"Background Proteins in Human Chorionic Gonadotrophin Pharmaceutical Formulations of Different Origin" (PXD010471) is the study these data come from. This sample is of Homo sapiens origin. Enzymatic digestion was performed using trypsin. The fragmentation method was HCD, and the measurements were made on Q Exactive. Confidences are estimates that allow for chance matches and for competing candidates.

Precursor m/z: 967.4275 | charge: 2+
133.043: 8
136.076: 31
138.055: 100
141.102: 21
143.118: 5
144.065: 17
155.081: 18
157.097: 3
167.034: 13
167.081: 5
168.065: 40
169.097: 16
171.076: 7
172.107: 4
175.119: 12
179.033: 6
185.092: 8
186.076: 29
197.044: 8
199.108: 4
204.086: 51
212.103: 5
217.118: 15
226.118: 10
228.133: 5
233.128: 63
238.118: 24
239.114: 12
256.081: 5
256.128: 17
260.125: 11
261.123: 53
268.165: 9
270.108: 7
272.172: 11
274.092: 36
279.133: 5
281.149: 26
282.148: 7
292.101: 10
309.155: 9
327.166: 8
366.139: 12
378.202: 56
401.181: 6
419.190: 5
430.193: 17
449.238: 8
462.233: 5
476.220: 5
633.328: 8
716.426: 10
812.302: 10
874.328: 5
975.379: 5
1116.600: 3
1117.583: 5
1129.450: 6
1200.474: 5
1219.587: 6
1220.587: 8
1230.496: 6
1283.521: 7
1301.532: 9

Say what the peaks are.
281.149 is y2+ | 378.202 is y3+ | 449.238 is y4+ | 633.328 is y6+ | 169.097 is b2+ | 226.118 is b3+ | 327.166 is b4+ | 1200.474 is b10+ | 1301.532 is b11+ | 309.155 is b4-H2O+ | 1283.521 is b11-H2O+ | 141.102 is a2+ | 238.118 is int PGT-H2O | 256.128 is int PGT | 419.190 is int PGTY | 133.043 is imm C(cam) | 136.076 is imm Y

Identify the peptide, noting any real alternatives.
- APGTYSC(+57.02)YYHTPSAPYV - 0.99